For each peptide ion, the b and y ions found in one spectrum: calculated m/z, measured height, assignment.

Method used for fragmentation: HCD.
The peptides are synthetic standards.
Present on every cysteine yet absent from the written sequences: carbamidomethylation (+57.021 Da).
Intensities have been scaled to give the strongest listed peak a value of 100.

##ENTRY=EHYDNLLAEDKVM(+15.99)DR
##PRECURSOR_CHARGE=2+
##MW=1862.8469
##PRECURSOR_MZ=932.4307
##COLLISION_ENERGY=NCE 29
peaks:
175.119,30 (y1); 267.109,100 (b2); 430.172,21 (b3); 545.199,16 (b4);
772.326,53 (b6); 799.380,26 (y13^2); 867.909,28 (y14^2); 885.410,52 (b7);
908.414,18 (y7); 956.447,18 (b8); 979.451,77 (y8); 1092.535,52 (y9);
1200.517,19 (b10); 1597.753,23 (y13)

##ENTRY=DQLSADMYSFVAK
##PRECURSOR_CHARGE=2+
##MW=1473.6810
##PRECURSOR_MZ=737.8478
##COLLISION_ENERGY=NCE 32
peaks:
147.113,4 (y1); 218.150,10 (y2); 244.093,100 (b2); 317.218,7 (y3);
357.177,13 (b3); 444.209,2 (b4); 464.287,7 (y4); 515.246,1 (b5);
551.319,12 (y5); 630.273,1 (b6); 714.382,8 (y6); 761.313,1 (b7);
845.423,8 (y7); 924.377,1 (b8); 960.450,14 (y8); 1031.487,14 (y9);
1118.519,33 (y10); 1231.603,16 (y11)

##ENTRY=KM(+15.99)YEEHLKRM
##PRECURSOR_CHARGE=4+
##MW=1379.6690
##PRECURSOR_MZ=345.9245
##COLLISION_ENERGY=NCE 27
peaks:
276.138,33 (b2); 306.159,41 (y2); 342.702,100 (y5^2); 369.187,21 (y8^3);
407.224,81 (y6^2); 434.254,93 (y3); 471.745,76 (y7^2); 547.338,91 (y4);
553.277,87 (y8^2)

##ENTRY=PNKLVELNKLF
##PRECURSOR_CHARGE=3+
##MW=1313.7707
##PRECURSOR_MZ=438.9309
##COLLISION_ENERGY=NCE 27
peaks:
166.086,100 (y1); 212.103,19 (b2); 227.145,3 (b4^2); 261.158,2 (y4^2);
276.679,22 (b5^2); 279.170,20 (y2); 317.700,9 (y5^2); 340.198,27 (b3);
341.200,20 (b6^2); 397.742,10 (b7^2); 407.265,19 (y3); 431.755,3 (y7^2);
453.282,35 (b4); 454.764,4 (b8^2); 518.811,27 (b9^2); 521.308,55 (y4);
552.345,40 (y9^2); 552.350,40 (b5); 575.353,28 (b10^2); 609.366,40 (y10^2);
634.392,42 (y5); 681.393,27 (b6); 763.435,36 (y6); 794.477,9 (b7);
862.503,11 (y7); 908.520,11 (b8); 975.587,7 (y8); 1036.615,5 (b9)

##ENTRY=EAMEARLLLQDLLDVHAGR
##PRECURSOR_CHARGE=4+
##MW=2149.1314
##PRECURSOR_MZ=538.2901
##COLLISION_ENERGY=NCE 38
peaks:
175.119,19 (y1); 201.087,12 (b2); 220.622,39 (y4^2); 232.140,19 (y2);
270.156,26 (y5^2); 303.178,55 (y3); 327.670,16 (y6^2); 384.212,18 (y7^2);
440.236,63 (y4); 440.754,9 (y8^2); 498.267,5 (y9^2); 539.305,66 (y5);
540.318,16 (y14^3); 654.332,100 (y6); 767.416,59 (y7); 801.392,3 (b7);
880.500,17 (y8); 995.527,23 (y9)

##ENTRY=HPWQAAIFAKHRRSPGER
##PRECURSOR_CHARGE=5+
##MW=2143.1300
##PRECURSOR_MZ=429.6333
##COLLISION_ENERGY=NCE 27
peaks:
175.119,5 (y1); 181.095,1 (y3^2); 211.103,1 (b3^2); 235.119,19 (b2);
275.132,10 (b4^2); 310.651,5 (b5^2); 332.181,1 (y8^3); 346.169,1 (b6^2);
351.188,1 (y6^2); 374.879,1 (y9^3); 398.559,10 (y10^3); 421.198,5 (b3);
429.239,25 (y7^2); 429.896,2 (b11^3); 447.581,85 (y11^3); 458.236,1 (y4);
485.276,100 (y12^3); 497.768,1 (y8^2); 508.955,75 (y13^3); 532.634,62 (y14^3);
533.964,1 (b13^3); 545.268,1 (y5); 549.257,12 (b4); 561.816,1 (y9^2);
575.320,3 (y15^3); 597.334,1 (y10^2); 620.294,9 (b5); 637.347,1 (y16^3);
670.868,1 (y11^2); 691.331,4 (b6); 804.415,1 (b7)

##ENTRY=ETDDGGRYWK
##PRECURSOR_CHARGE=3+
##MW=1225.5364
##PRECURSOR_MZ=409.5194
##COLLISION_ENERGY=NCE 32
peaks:
147.113,54 (y1); 231.098,1 (b2); 326.682,1 (y4^2); 333.192,10 (y2);
355.193,8 (y5^2); 383.703,100 (y6^2); 441.217,61 (y7^2); 496.255,5 (y3);
498.730,62 (y8^2); 549.254,12 (y9^2); 652.357,2 (y4); 709.378,7 (y5);
766.399,28 (y6); 881.426,10 (y7); 996.453,2 (y8)

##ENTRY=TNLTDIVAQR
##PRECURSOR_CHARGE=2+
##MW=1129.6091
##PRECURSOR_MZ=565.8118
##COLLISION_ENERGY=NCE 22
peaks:
175.119,20 (y1); 216.098,100 (b2); 303.178,13 (y2); 329.182,69 (b3);
374.215,35 (y3); 430.230,19 (b4); 473.283,46 (y4); 515.288,18 (y9^2);
545.257,23 (b5); 586.367,24 (y5); 658.341,28 (b6); 701.394,66 (y6);
802.442,88 (y7); 915.526,61 (y8)

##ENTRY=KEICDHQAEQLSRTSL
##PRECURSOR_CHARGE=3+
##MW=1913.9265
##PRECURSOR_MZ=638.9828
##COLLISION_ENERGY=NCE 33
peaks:
110.071,44 (immonium H); 132.102,13 (y1); 219.134,14 (y2); 258.145,18 (b2);
320.182,4 (y3); 338.703,1 (y6^2); 371.229,14 (b3); 392.176,57 (b6^2);
402.732,2 (y7^2); 456.206,100 (b7^2); 476.283,16 (y4); 491.724,46 (b8^2);
502.772,1 (y9^2); 531.260,4 (b4); 556.245,35 (b9^2); 563.315,84 (y5);
566.801,3 (y10^2); 620.275,21 (b10^2); 635.331,23 (y11^2); 646.286,16 (b5);
676.399,59 (y6); 676.817,4 (b11^2); 692.844,6 (y12^2); 720.333,3 (b12^2);
772.860,26 (y13^2); 783.345,48 (b6); 798.383,2 (b13^2); 804.457,56 (y7);
829.402,37 (y14^2); 848.907,1 (b14^2); 893.923,32 (y15^2); 911.404,3 (b7);
933.500,50 (y8); 982.441,5 (b8); 1004.537,65 (y9); 1111.484,3 (b9);
1132.596,9 (y10)

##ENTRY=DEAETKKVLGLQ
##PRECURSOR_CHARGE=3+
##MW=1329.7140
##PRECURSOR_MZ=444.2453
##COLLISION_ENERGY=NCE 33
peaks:
147.076,100 (y1); 245.077,55 (b2); 260.160,8 (y2); 316.114,11 (b3);
317.182,2 (y3); 430.266,1 (y4); 443.790,6 (y8^2); 445.157,2 (b4);
507.777,1 (b9^2); 508.311,2 (y9^2); 543.830,20 (y10^2); 592.830,1 (b11^2);
608.351,2 (y11^2); 657.429,4 (y6); 785.524,1 (y7); 802.394,1 (b7);
886.572,2 (y8); 901.463,1 (b8)

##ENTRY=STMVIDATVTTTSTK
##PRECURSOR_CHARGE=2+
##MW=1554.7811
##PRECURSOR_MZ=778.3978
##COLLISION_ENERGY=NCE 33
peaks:
147.113,38 (y1); 189.087,14 (b2); 320.127,58 (b3); 335.193,12 (y3);
419.196,43 (b4); 436.240,26 (y4); 537.288,30 (y5); 638.336,52 (y6);
737.404,30 (y7); 838.452,33 (y8); 909.489,29 (y9); 1024.516,100 (y10);
1137.600,95 (y11); 1236.668,15 (y12)

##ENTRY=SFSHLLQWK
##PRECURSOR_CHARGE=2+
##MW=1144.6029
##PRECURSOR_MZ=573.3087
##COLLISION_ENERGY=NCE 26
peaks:
147.113,20 (y1); 235.108,21 (b2); 322.140,6 (b3); 333.192,35 (y2);
412.742,43 (y6^2); 456.259,100 (y7^2); 459.199,20 (b4); 461.251,17 (y3);
500.256,1 (b8^2); 529.793,15 (y8^2); 572.283,32 (b5); 574.335,47 (y4);
685.367,22 (b6); 687.419,41 (y5); 813.425,30 (b7); 824.478,25 (y6);
911.510,55 (y7); 999.505,16 (b8)

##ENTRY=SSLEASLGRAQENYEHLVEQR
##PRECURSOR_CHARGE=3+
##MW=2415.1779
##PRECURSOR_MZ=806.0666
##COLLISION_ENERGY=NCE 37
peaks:
175.071,31 (b2); 175.119,44 (y1); 288.155,10 (b3); 303.178,88 (y2);
391.219,17 (y6^2); 417.198,14 (b4); 432.220,28 (y3); 455.741,3 (y7^2);
531.289,55 (y4); 537.272,2 (y8^2); 575.267,2 (b6); 594.294,3 (y9^2);
615.310,3 (b12^2); 644.373,66 (y5); 753.863,2 (b14^2); 758.363,2 (y12^2);
781.432,72 (y6); 864.924,24 (y14^2); 886.914,5 (b16^2); 901.474,4 (b9);
910.474,25 (y7); 921.466,23 (y15^2); 943.456,3 (b17^2); 964.982,60 (y16^2);
972.511,3 (b10); 992.990,3 (b18^2); 1000.501,100 (y17^2); 1057.511,8 (b19^2);
1065.022,84 (y18^2); 1073.537,15 (y8); 1100.569,5 (b11); 1121.564,22 (y19^2);
1165.080,4 (y20^2); 1187.580,14 (y9); 1229.612,6 (b12); 1316.623,9 (y10);
1343.655,9 (b13); 1444.682,5 (y11); 1515.719,10 (y12); 1635.761,10 (b15)